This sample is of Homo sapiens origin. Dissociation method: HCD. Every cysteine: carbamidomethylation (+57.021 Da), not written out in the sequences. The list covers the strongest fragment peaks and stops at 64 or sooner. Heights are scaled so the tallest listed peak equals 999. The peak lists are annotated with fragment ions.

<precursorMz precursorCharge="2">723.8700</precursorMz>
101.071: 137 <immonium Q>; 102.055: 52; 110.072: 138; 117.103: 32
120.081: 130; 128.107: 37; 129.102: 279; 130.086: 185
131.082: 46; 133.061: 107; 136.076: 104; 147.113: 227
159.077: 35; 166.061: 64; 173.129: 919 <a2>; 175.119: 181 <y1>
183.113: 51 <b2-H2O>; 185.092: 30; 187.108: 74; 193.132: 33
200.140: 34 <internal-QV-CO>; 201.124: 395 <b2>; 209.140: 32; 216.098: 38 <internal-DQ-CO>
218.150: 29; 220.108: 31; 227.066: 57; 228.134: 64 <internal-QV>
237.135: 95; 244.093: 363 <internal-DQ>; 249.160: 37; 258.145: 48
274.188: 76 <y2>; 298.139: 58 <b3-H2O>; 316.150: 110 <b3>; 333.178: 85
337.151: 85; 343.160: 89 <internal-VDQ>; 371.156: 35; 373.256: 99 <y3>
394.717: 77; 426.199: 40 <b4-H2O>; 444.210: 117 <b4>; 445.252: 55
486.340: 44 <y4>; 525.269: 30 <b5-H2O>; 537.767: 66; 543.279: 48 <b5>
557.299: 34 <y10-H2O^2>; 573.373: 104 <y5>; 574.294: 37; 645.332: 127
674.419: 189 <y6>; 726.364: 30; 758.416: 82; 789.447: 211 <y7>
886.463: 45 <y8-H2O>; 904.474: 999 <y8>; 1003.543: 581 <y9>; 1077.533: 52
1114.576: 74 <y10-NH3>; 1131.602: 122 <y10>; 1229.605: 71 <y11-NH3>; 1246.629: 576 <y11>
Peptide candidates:
1) TVDQVDDTSIVVR - good
Modified residues: none
Elemental formula: C60H103N17O24
Calculated mass: 1445.7362 Da
Error: -7.4 ppm
Cleavages seen: 11 of 12
Order not fixed by the main ion series: T1-V2